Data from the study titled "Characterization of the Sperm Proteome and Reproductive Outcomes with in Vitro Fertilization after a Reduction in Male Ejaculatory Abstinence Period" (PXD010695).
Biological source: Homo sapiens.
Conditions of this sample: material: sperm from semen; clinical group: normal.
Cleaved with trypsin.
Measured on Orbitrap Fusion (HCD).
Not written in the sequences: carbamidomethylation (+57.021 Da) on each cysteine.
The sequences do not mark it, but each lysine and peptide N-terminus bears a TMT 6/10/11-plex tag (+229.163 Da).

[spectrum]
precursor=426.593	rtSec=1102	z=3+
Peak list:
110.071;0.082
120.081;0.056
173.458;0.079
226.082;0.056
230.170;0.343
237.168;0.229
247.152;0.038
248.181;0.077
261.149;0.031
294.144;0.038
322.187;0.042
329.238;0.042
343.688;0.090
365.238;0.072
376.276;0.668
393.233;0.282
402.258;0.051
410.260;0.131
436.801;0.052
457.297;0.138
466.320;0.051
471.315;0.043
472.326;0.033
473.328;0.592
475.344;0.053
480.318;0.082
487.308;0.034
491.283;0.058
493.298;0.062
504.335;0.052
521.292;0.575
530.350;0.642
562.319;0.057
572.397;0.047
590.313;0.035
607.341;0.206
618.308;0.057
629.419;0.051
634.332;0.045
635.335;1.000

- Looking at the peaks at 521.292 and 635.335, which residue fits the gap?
  They sit 114.043 apart, and that matches asparagine (N) (residue mass 114.043).

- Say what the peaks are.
  376.276	y1 +K
473.328	y2 +P
237.168	y2^2
530.350	y3 +G
393.233	b1 +Y
521.292	b2 +Q
635.335	b3 +N
618.308	b3-17
365.238	a1
493.298	a2
607.341	a3
230.170	cleaved tag

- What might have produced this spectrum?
  YQNIGPK (secure)

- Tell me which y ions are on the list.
  y1, y2 and y3.